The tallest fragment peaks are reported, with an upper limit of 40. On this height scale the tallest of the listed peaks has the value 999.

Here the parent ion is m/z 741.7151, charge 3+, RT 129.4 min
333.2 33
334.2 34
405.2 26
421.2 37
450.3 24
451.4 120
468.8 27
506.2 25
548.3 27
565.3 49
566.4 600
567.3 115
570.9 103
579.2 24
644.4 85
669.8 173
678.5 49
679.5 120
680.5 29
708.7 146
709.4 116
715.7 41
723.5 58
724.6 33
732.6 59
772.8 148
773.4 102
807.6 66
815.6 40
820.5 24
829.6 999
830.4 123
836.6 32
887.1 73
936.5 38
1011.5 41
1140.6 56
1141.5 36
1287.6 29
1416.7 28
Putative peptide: (ac)-M(ox)EMEK(tmtpro)EFEQIDK(tmtpro) (prob. 0.55); else (ac)-MEM(ox)EK(tmtpro)EFEQIDK(tmtpro) (prob. 0.45)
Positional isomers that this scan does not fully resolve.
Source protein: Tyrosine-protein phosphatase non-receptor type 1 (PTPN1, P18031)
Observed mass: 2222.123 Da
Peak identities (best match):
333.2 33 ?
334.2 34 ?
405.2 26 ?
421.2 37 ?
450.3 24 b3
451.4 120 y1
468.8 27 y5 2+
506.2 25 b5 2+
548.3 27 y2-H2O
565.3 49 ?
566.4 600 y2
567.3 115 y2 iso1
570.9 103 b6 2+
579.2 24 b4
644.4 85 b7 2+
669.8 173 ?
678.5 49 ?
679.5 120 y3
680.5 29 y3 iso1
708.7 146 b8 2+
709.4 116 ?
715.7 41 ?
723.5 58 ?
724.6 33 ?
732.6 59 ?
772.8 148 b9 2+
773.4 102 ?
807.6 66 y4
815.6 40 ?
820.5 24 b10-H2O 2+
829.6 999 b10 2+
830.4 123 ?
836.6 32 ?
887.1 73 b11 2+
936.5 38 y5
1011.5 41 b5
1140.6 56 b6
1141.5 36 b6 iso1
1287.6 29 b7
1416.7 28 b8

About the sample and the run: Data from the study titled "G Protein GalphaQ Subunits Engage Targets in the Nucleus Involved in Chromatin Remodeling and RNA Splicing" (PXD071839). organism=Homo sapiens. Recorded for this sample: strain: HEK293A; material: cells; extract: streptavidin pulldown of biotinylated proteins; multiplexed conditions: Galphaq(Q209L)-TurboID, Galphaq(wild type)-TurboID, TurboID-CaaX control. Digestion protease: trypsin. The measurements used Orbitrap Fusion as the mass spectrometer and CID for fragmentation. MS2 resolution: low (0.5 m/z tolerance).